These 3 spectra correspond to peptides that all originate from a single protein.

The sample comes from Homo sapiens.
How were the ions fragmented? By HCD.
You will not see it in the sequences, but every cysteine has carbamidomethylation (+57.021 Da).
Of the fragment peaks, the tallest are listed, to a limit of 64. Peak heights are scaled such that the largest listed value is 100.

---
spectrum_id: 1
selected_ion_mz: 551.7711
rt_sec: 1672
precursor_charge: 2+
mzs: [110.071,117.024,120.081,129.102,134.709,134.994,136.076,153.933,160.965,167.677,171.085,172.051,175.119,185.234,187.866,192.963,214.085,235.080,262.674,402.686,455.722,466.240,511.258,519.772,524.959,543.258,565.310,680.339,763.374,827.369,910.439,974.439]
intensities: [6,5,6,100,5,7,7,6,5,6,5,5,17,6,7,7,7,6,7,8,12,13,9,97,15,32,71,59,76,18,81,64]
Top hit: KFM[+15.9949]DVYQR
Assignment confidence: 99%
Other contenders: nothing close
Peak assignments: {"175.12": "y1 +R", "466.24": "y3 +YQ", "565.31": "y4 +V", "680.34": "y5 +D", "827.37": "y6 +M[+15.9949]", "974.44": "y7 +F", "763.37": "y6-64", "910.44": "y7-64", "519.77": "p-64^2", "543.26": "p-17^2", "120.08": "imm F", "136.08": "imm Y"}

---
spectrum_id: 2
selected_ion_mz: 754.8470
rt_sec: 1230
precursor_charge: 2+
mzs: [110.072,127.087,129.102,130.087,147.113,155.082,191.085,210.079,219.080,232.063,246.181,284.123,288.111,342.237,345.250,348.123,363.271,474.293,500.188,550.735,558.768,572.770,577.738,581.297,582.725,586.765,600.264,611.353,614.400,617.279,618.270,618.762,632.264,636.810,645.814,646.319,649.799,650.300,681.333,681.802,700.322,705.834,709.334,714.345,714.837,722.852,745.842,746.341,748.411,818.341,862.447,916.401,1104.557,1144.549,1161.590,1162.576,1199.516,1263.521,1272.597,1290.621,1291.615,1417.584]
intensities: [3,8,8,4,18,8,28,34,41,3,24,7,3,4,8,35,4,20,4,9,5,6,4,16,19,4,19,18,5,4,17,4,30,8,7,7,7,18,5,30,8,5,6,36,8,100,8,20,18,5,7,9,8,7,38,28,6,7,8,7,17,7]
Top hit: M[+15.9949]AEGGGQNHHEVVK
Assignment confidence: 99%
Other contenders: nothing close
Peak assignments: {"147.11": "y1 +K", "246.18": "y2 +V", "345.25": "y3 +V", "474.29": "y4 +E", "611.35": "y5 +H", "748.41": "y6 +H", "862.45": "y7 +N", "1104.56": "y10 +GGQ", "581.30": "y11^2 +G", "1290.62": "y12 +E", "645.81": "y12^2", "681.33": "y13^2 +A", "219.08": "b2 +M[+15.9949]A", "348.12": "b3 +E", "582.73": "b11^2", "1263.52": "b12 +V", "632.26": "b12^2", "681.80": "b13^2 +V", "129.10": "y1-18", "130.09": "y1-17", "1144.55": "y11-17", "636.81": "y12-18^2", "155.08": "b2-64", "284.12": "b3-64", "1199.52": "b12-64", "191.09": "a2", "722.85": "p-64^2", "745.84": "p-18^2", "746.34": "p-17^2", "110.07": "imm H", "646.32": "y12^2 isotope"}

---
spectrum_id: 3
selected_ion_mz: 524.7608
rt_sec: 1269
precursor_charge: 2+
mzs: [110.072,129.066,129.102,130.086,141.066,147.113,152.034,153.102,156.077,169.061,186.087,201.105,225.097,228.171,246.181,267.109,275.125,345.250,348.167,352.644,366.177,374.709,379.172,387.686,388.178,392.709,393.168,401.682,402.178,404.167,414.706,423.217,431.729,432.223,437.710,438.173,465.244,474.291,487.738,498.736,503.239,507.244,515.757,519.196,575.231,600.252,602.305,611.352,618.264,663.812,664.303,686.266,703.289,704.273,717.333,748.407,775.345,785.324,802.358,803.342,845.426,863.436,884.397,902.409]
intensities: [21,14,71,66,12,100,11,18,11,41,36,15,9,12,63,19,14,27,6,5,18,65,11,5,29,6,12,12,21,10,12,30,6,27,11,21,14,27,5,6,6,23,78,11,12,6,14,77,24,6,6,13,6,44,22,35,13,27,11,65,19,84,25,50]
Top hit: GQN[+0.9840]HHEVVK
Assignment confidence: 99%
Other contenders: nothing close
Peak assignments: {"147.11": "y1 +K", "246.18": "y2 +V", "345.25": "y3 +V", "474.29": "y4 +E", "611.35": "y5 +H", "748.41": "y6 +H", "374.71": "y6^2", "863.44": "y7 +N[+0.9840]", "432.22": "y7^2", "186.09": "b2 +GQ", "438.17": "b4 +N[+0.9840]H", "575.23": "b5 +H", "704.27": "b6 +E", "352.64": "b6^2", "803.34": "b7 +V", "402.18": "b7^2", "902.41": "b8 +V", "129.10": "y1-18", "130.09": "y1-17", "228.17": "y2-18", "845.43": "y7-18", "423.22": "y7-18^2", "487.74": "y8-17^2", "169.06": "b2-17", "686.27": "b6-18", "785.32": "b7-18", "393.17": "b7-18^2", "884.40": "b8-18", "775.35": "a7", "515.76": "p-18^2", "267.11": "int. HE", "275.13": "int. HH", "348.17": "int. HEV-18", "366.18": "int. HEV", "404.17": "int. HHE", "465.24": "int. HEVV", "503.24": "int. HHEV", "519.20": "int. N[+0.9840]HHE", "110.07": "imm H"}

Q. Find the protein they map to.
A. Vascular endothelial growth factor A, long form (VEGFA, P15692).

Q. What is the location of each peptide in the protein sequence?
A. MAEGGGQNHHEVVK (209-222), GQNHHEVVK (214-222), KFMDVYQR (222-229).

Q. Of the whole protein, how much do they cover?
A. 5%, that is 21 of 395 residues.